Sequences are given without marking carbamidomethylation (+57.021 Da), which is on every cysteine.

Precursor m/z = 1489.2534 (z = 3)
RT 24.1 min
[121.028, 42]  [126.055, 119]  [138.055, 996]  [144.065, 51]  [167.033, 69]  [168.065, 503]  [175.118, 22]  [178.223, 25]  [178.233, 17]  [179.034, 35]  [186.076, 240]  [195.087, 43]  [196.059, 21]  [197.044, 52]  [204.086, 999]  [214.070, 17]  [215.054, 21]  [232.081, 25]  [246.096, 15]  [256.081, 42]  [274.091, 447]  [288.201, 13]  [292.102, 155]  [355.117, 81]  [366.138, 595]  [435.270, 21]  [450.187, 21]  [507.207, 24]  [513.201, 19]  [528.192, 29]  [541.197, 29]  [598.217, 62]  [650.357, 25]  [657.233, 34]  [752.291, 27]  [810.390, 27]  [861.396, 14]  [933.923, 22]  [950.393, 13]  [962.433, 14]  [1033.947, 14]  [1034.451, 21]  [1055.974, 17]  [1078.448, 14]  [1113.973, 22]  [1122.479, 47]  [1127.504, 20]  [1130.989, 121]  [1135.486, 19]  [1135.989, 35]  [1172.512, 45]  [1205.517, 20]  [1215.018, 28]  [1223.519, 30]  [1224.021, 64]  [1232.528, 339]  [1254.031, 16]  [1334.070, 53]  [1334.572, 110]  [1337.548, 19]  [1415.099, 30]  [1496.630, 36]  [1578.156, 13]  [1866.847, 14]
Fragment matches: 175.12 is y1 +R; 288.20 is y2 +L; 435.27 is y3 +F; 650.36 is y5 +SQ; 810.39 is y6 +C; 1033.95 is y17++; 195.09 is b2 +GH; 355.12 is b3 +C; 541.20 is b4 +W; 598.22 is b5 +G; 752.29 is b7 +PG; 950.39 is b9 +PT; 1078.45 is b10 +Q; 1337.55 is b12 +CV; 513.20 is a4; 138.06 is HexNAc fragment; 144.07 is HexNAc fragment; 168.07 is HexNAc-2H2O; 186.08 is HexNAc-H2O; 204.09 is HexNAc; 274.09 is NeuAc-H2O; 292.10 is NeuAc; 366.14 is HexHexNAc; 528.19 is Hex2HexNAc; 657.23 is HexHexNAcNeuAc; 1130.99 is Y0++; 1232.53 is Y1++; 1334.07 is Y2++; 1415.10 is Y3++; 1034.45 is y17++ 13C; 1334.57 is Y2++ 13C
Candidate: GHCWGPGPTQCVN(+2204.77)CSQFLR, probability 0.90
Modified residues: an N-glycan of composition HexNAc4Hex5NeuAc2 on N13
Mass error: -1.5 ppm
Matched intensity: 83%
Protein: Receptor tyrosine-protein kinase erbB-2 (ERBB2, P04626)
Protein positions: 518-536
Organism: Homo sapiens
Precursor neutral mass: 4464.738 Da

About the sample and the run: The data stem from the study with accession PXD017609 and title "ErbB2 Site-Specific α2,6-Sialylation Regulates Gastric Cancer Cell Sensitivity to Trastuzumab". Species of origin: Homo sapiens. The enzyme used for digestion was trypsin. Mass spectrometer: Orbitrap Fusion. Fragmentation method: HCD.